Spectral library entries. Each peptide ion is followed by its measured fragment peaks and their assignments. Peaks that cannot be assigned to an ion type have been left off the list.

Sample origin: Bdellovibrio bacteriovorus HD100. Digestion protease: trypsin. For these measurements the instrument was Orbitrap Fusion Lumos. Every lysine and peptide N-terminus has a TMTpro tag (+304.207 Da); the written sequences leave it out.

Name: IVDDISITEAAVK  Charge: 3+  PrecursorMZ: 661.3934
173.128	69	IS-CO internal
201.123	33	IS internal
203.102	37	TE-CO internal
213.086	30	TE-H2O internal
215.138	28	IT internal
231.097	125	TE internal
284.159	233	SIT-H2O internal
302.134	92	TEA internal
302.168	31	SIT internal
305.214	62	intact tag
330.129	17	VDD internal
373.171	36	TEAA internal
390.302	38	a1+
418.297	169	b1+
451.319	999	y1+
517.365	157	b2+
550.387	660	y2+
621.424	470	y3+
632.392	175	b3+
692.460	325	y4+
747.418	959	b4+
803.496	29	y5-H2O+
821.502	109	y5+
832.505	29	a5+
860.502	575	b5+
919.536	14	a6+
922.551	103	y6+
929.523	710	b6-H2O+
947.534	552	b6+
1032.628	10	a7+
1042.606	112	b7-H2O+
1060.618	83	b7+
1143.649	31	b8-H2O+
ID confidence: 99%

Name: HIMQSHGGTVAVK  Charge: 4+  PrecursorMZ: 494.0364
110.071	120	imm(H)
221.640	51	b1++
225.098	17	SH internal
275.699	22	y2++
278.182	60	b2++
305.213	70	intact tag
346.853	64	b6+++
365.862	53	b7+++
384.868	167	b8+++
414.278	77	a1+
418.550	75	b9+++
442.273	331	b1+
451.319	999	y1+
519.776	90	b6++
548.287	123	b7++
550.388	303	y2+
555.357	98	b2+
576.797	221	b8++
618.317	531	b9-H2O++
621.424	187	y3+
627.322	229	b9++
667.850	111	b10-H2O++
676.856	100	b10++
703.370	18	b11-H2O++
712.376	37	b11++
786.459	19	a4+
814.456	96	b4+
883.476	40	b5-H2O+
901.487	90	b5+
ID confidence: 99%

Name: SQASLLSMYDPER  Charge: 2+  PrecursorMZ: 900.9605
175.119	222	y1+
305.215	63	intact tag
383.203	25	y3-H2O+
384.188	103	y3-NH3+
392.246	61	b1+
401.214	999	y3+
520.303	40	b2+
591.341	52	b3+
678.376	66	b4+
791.459	73	b5+
897.379	41	y7+
904.546	66	b6+
991.574	59	b7+
1010.463	31	y8+
1104.601	23	b8-H2O+
1400.704	162	b10+
1409.666	44	y12+
ID confidence: 99%

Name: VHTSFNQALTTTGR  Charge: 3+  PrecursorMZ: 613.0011
175.119	994	y1+
271.174	706	b2++
305.214	600	intact tag
321.698	345	b3++
356.208	795	b4-H2O++
365.214	370	b4++
404.282	999	b1+
429.743	414	b5-H2O++
535.283	782	y5+
541.340	434	b2+
648.368	744	y6+
719.404	687	y7+
847.463	385	y8+
961.506	361	y9+
962.508	368	y9+ M+1
ID confidence: 99%

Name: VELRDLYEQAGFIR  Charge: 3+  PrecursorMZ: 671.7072
175.119	378	y1+
271.176	219	y2-NH3+
288.203	52	y2+
305.215	73	intact tag
401.758	127	b4++
404.282	144	b1+
450.758	73	b5-NH3++
459.272	182	b5++
492.293	145	y4+
515.812	86	b6++
533.325	295	b2+
563.331	157	y5+
597.344	77	b7++
661.867	245	b8++
691.385	324	y6+
725.900	148	b9++
740.897	999	y12++
761.415	189	b10++
789.925	668	b11++
805.418	121	y13++
820.431	235	y7+
863.457	235	b12++
983.494	323	y8+
1013.591	90	b6-NH3+
1096.582	327	y9+
1193.593	75	y10-H2O+
1211.604	298	y10+
1350.671	81	y11-NH3+
1463.763	90	y12-NH3+
1592.805	111	y13-NH3+
ID confidence: 99%